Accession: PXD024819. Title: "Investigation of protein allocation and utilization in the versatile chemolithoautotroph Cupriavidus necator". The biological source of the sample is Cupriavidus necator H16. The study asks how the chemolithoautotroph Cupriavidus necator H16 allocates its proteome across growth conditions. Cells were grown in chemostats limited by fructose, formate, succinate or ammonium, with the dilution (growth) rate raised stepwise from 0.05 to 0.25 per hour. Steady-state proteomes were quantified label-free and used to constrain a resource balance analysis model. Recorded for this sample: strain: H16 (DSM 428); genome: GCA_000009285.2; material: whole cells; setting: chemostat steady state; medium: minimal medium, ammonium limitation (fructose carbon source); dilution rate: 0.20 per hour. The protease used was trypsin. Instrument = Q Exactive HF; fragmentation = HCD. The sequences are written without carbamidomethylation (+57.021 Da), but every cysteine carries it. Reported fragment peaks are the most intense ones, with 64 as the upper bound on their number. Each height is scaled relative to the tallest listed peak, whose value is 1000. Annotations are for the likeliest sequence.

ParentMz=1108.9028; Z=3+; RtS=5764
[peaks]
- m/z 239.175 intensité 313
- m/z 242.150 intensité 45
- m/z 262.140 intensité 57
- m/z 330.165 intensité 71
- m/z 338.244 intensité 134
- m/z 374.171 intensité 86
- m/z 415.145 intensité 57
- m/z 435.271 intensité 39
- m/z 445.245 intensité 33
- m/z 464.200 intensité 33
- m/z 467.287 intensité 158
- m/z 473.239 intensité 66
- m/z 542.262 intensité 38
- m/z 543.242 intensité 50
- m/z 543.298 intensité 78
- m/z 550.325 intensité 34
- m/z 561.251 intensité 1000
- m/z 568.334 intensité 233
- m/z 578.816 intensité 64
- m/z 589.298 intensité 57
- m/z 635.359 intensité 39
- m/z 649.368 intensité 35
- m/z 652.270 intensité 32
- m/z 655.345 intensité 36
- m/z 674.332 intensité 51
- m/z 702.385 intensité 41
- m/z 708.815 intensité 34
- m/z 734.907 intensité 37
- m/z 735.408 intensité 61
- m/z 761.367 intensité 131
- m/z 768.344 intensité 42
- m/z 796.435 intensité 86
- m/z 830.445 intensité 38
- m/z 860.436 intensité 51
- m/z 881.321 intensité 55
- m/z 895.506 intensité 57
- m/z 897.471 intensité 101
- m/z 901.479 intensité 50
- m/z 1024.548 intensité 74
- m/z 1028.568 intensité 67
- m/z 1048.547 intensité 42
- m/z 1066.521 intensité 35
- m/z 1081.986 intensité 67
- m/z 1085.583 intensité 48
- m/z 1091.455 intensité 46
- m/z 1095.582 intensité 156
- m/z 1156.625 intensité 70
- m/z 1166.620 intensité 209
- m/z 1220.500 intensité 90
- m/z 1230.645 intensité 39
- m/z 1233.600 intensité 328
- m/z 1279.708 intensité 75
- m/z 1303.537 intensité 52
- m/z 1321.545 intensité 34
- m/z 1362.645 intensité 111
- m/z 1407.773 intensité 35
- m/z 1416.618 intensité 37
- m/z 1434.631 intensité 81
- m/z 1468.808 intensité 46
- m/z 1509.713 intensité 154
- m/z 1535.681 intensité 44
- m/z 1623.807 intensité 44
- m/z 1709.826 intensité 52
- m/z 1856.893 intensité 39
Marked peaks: 262.14 y2+ +DK; 464.20 y4+ +SD; 561.25 y5+ +P; 674.33 y6+ +I; 761.37 y7+ +S; 860.44 y8+ +V; 1233.60 y11+ +PEF; 1362.65 y12+ +E; 1509.71 y13+ +F; 1709.83 y15+ +SL; 1856.89 y16+ +F; 239.18 b2+ +[Delta:H(2)C(2)]-VL; 338.24 b3+ +V; 467.29 b4+ +E; 568.33 b5+ +T; 1028.57 b9+; 1085.58 b10+ +G; 1156.63 b11+ +A; 1468.81 b14+ +LQA; 543.24 y5-H2O+; 550.33 b5-H2O+; 897.47 b8-H2O+; 242.15 int. LQ; 330.17 int. VET; 374.17 int. FEP; 415.15 int. PSDD; 473.24 int. PEFV; 589.30 int. PSYLGA
Match: [Delta:H(2)C(2)]-VLVETPSYLGALQAFSLFEPEFVSIPSDDK - 90%
Error: +0.4 ppm
Intensity explained: 64%
Species: Cupriavidus necator
Neutral mass: 3323.687 Da